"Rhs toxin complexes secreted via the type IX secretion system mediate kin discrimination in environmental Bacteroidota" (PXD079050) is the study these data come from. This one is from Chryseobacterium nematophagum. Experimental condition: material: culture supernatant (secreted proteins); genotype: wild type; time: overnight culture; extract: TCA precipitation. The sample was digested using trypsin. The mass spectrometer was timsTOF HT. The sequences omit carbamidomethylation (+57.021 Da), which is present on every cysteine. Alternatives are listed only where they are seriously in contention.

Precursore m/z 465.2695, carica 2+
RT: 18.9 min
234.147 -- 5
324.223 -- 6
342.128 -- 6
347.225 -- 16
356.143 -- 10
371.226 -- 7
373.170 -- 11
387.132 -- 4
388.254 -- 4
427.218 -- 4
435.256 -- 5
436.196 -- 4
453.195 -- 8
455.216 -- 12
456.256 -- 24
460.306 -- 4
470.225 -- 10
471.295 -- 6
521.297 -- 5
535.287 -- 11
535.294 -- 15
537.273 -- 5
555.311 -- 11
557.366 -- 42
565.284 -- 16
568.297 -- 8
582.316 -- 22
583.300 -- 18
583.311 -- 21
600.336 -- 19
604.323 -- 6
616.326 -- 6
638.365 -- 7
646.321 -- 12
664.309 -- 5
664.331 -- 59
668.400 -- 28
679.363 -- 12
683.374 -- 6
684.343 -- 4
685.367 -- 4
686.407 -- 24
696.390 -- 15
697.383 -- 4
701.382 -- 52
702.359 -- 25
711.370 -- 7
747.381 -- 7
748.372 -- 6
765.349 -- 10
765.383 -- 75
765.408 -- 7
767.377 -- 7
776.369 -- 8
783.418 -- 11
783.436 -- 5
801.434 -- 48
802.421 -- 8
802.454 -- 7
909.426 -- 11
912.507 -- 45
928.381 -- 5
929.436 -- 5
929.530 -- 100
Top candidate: KDEPIISK - 99%
Mods: none
Theoretical neutral mass: 928.5229 Da
Mass error: +1.6 ppm
Intensity explained: 44%
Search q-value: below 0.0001
From protein: Chaperone protein HtpG (htpG, A0A3M7TIL3)
Organism: Chryseobacterium nematophagum
Neutral mass: 928.524 Da
Residues the ladder does not order: none
Fragment matches:
- y2+, 234.147
- internal-DEP, 342.128
- y3+, 347.225
- b3-NH3+, 356.143
- b3+, 373.170
- b4-NH3+, 453.195
- internal-DEPI, 455.216
- precursor-H2O++, 456.256
- y4+, 460.306
- b4+, 470.225
- a5+, 555.311
- y5+, 557.366
- b5+, 583.311
- y6-H2O+, 668.400
- b6-NH3+, 679.363
- y6+, 686.407
- b6+, 696.390
- b7-H2O+, 765.408
- b7+, 783.418
- y7+, 801.434
- precursor+, 929.530
Likely interfering peptide: YTEM[Oxidation]QLK/2 at m/z 464.73, with y3+ 388.254, y4+ 535.287, y5+ 664.331, y6+ 765.383